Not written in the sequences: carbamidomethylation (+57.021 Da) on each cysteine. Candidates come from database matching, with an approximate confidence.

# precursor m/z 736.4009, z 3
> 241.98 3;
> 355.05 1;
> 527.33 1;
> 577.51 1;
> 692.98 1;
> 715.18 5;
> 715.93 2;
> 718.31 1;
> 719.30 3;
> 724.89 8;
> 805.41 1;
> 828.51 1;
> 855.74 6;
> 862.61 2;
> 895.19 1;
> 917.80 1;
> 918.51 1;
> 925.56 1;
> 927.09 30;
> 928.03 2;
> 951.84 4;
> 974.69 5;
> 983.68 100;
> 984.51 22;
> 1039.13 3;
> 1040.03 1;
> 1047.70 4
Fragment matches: y14²⁺ (855.74), y15²⁺ +E[Methyl] (927.09), y16²⁺ +L (983.68), y17²⁺ +Q (1047.70), b2 +LQ (241.98), y16-H2O²⁺ (974.69)
Candidate: LQLE[Methyl]TEIEALKEELLFM[Oxidation]K
Posterior probability: 15%
Lower-ranked matches: LQLETEIE[Methyl]ALKEELLFM[Oxidation]K, probability 10%; LQLETE[Methyl]IEALKEELLFM[Oxidation]K, probability 10%
Observed mass: 2206.181 Da

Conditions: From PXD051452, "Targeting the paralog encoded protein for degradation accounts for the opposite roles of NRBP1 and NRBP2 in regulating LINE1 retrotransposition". Sample origin: Homo sapiens. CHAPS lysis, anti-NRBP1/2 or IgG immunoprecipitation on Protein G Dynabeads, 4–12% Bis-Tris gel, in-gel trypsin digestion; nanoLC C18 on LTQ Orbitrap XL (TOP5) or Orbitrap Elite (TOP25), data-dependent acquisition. The sample: strain: MCF-7; material: cells; extract: immunoprecipitate, in-gel trypsin digest. Protein cleavage by trypsin. The fragment scans are low resolution (about ±0.5 m/z).